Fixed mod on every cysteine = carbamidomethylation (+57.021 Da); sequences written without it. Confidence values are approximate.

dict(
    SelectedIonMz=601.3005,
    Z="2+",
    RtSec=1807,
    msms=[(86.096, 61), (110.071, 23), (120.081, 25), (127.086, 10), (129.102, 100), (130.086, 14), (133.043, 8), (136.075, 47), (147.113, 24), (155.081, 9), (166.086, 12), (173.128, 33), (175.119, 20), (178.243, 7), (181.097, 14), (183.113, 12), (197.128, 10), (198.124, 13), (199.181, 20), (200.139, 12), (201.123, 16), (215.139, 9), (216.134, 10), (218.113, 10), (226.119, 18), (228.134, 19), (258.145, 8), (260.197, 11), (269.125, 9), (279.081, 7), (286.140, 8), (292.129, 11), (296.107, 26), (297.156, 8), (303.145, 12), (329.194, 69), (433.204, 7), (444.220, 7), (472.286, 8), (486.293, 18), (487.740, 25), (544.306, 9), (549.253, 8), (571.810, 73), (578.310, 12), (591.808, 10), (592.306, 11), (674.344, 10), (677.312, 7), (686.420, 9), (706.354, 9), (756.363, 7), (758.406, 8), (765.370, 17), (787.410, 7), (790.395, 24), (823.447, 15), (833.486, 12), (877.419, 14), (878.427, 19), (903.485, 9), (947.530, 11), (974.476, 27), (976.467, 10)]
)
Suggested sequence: INPGNYVDPGR (confidence 0.99)
Chemical formula: C52H80N16O17; Error: -1.9 ppm; Matched intensity: 28%; Cleavages seen: 6 of 10; Species: Prevotella intermedia; Precursor neutral mass: 1200.586 Da; Stretches of unproven order: I1-N2, G4-N5, Y6-V7, P9-G10
Peak annotations:
86.10 → Imm-L/I
136.08 → Imm-Y
175.12 → y1
200.14 → a2
228.13 → b2
269.13 → int NPG
329.19 → y3
444.22 → y4
487.74 → y9 2+
706.35 → y6
877.42 → y8
974.48 → y9

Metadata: Organism of origin: Prevotella intermedia ATCC 25611 = DSM 20706. The sample: strain: ATCC 25611; medium: brain-heart infusion and tryptic soy broth with hemin, vitamin K and cysteine; time: 24 h growth. The protein sample was treated with trypsin for digestion. Measurements were performed with Orbitrap Fusion Lumos as the instrument.